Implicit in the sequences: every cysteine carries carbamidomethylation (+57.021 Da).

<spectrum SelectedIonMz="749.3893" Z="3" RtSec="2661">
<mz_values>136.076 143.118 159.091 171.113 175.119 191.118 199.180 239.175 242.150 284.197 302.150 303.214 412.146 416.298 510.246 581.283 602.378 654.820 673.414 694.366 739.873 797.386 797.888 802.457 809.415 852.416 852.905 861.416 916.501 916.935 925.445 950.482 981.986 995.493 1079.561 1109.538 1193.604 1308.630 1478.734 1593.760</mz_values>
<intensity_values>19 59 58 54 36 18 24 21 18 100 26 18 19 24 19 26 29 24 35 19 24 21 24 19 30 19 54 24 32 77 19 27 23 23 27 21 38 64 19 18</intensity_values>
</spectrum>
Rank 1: GILLQQDGIDNYNEAWLKR, 99%
Mods: none
Formula: C100H156N28O31
Precursor mass error: -1.4 ppm
Explained intensity: 78%
Neutral mass: 2245.146 Da
Residues the ladder does not order: G1-I2, G8-I9
Assignments:
b3 284.197
y15-NH3^2 916.935
y10 1308.630
a2 143.118
immonium W 159.091
y14-NH3^2 852.905
b2 171.113
y9 1193.604
y1 175.119
y5 673.414
y7 916.501
y4 602.378
y8 1079.561
y12^2 739.873
y13^2 13C 797.888
y14^2 861.416
y10^2 654.820
y3 416.298
y16^2 981.986
y13^2 797.386
y6 802.457
y14-H2O^2 852.416
y12 1478.734
immonium Y 136.076
y15^2 925.445
y2 303.214
y13 1593.760
LQ internal 242.150

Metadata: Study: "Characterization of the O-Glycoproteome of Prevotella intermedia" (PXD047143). Sample organism: Prevotella intermedia ATCC 25611 = DSM 20706. Experimental condition: strain: ATCC 25611. Peptides were generated by digestion with trypsin. Acquisition instrument: Orbitrap Fusion Lumos.